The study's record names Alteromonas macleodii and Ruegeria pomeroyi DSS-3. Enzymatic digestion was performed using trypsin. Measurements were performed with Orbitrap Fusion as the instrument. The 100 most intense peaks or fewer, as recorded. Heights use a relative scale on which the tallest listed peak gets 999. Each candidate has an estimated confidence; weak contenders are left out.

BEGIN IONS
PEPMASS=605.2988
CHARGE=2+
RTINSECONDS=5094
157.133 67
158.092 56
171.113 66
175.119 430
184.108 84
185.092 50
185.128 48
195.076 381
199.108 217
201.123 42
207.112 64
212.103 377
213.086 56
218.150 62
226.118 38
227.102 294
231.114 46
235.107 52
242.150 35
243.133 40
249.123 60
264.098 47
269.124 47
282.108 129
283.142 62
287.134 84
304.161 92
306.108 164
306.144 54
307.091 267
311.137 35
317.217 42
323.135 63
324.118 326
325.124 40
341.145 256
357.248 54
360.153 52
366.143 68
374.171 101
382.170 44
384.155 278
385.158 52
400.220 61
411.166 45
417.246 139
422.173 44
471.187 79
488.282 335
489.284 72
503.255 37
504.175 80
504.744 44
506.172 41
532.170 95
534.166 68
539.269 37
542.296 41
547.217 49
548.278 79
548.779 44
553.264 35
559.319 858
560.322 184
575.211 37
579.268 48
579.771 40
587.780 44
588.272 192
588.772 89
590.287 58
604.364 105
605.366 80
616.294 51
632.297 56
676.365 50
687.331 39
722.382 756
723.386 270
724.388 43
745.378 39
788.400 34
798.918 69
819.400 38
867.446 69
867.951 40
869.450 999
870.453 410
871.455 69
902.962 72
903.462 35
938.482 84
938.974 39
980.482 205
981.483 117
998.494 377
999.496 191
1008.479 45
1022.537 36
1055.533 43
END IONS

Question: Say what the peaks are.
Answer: 175.119 -> y1; 304.161 -> y2; 417.246 -> y3; 488.282 -> y4; 559.319 -> y5; 722.382 -> y6; 869.450 -> y7; 998.494 -> y8; 548.278 -> y9(2+); 212.103 -> b2; 341.145 -> b3; 158.092 -> y1-NH3; 287.134 -> y2-NH3; 400.220 -> y3-NH3; 542.296 -> y5-NH3; 980.482 -> y8-H2O; 539.269 -> y9-H2O(2+); 195.076 -> b2-NH3; 323.135 -> b3-H2O; 324.118 -> b3-NH3; 471.187 -> b4-NH3; 184.108 -> a2; 157.133 -> int(AL-CO); 185.128 -> int(AL); 199.108 -> int(PE-CO); 207.112 -> int(YA-CO); 227.102 -> int(PE); 235.107 -> int(YA); 243.133 -> int(LE); 283.142 -> int(FY-CO); 306.144 -> int(YAA); 311.137 -> int(FY); 374.171 -> int(PEF); 325.124 -> b3-NH3 M+1; 489.284 -> y4 M+1; 548.779 -> y9(2+) M+1; 560.322 -> y5 M+1; 723.386 -> y6 M+1; 724.388 -> y6 M+2; 870.453 -> y7 M+1; 871.455 -> y7 M+2; 981.483 -> y8-H2O M+1; 999.496 -> y8 M+1

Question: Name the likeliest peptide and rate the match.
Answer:
- NPEFYAALER | confident

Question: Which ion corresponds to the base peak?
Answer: The peak at m/z 869.450 is the ion y7, which here means the last 7 residues (FYAALER), charge 1+.

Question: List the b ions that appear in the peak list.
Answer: b2 and b3.

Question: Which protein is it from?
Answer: Transglycosylase SLT domain-containing protein (SPO2296, Q5LR36, Ruegeria pomeroyi), residues 116 to 125.

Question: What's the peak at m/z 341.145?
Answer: The ion at m/z 341.145 is b3, corresponding to the first 3 residues (NPE), charge 1+.